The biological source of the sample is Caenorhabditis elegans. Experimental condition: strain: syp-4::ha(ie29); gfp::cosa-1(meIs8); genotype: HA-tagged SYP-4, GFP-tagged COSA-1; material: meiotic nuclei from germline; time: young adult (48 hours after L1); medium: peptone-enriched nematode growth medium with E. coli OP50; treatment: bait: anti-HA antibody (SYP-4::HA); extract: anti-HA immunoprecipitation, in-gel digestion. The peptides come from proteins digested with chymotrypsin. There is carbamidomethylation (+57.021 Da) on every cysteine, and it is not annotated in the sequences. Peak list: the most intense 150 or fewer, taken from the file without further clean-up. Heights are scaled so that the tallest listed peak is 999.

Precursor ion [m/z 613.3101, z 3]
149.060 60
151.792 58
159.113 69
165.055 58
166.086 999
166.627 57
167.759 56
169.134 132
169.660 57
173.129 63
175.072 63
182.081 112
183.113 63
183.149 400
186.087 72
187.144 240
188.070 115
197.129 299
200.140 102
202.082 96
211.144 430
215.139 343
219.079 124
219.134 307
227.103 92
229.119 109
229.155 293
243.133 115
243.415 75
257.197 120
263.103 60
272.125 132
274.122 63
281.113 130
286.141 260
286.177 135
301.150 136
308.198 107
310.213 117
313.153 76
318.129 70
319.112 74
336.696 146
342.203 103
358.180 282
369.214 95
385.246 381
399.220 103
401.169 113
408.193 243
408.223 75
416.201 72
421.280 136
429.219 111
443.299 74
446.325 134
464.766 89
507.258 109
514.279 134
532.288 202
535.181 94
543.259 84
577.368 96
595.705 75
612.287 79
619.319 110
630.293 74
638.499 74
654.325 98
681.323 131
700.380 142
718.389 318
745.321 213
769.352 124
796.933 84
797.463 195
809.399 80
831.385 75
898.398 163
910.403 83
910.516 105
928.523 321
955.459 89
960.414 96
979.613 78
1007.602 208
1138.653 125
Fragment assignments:
mz,ion
166.086,y1
257.197,b2
263.103,y2-18
281.113,y2
308.198,int(PLP)
310.213,int(VPL)
358.180,int(PIM(+15.99))
399.220,b7-18^2
408.223,b7^2
421.280,int(PLPI)
429.219,int(PIM(+15.99)A)
464.766,b8^2
514.279,b4-18
532.288,b4
543.259,int(PIM(+15.99)AN)
619.319,b5
630.293,int(PIM(+15.99)ANS)
700.380,b6-18
718.389,b6
910.403,y8
910.516,b8-18
928.523,b8
1138.653,b10
Potential peptides:
1. KKGW(+31.99)SVPLPIM(+15.99)ANSDF (0.75)
Observed mass: 1836.908 Da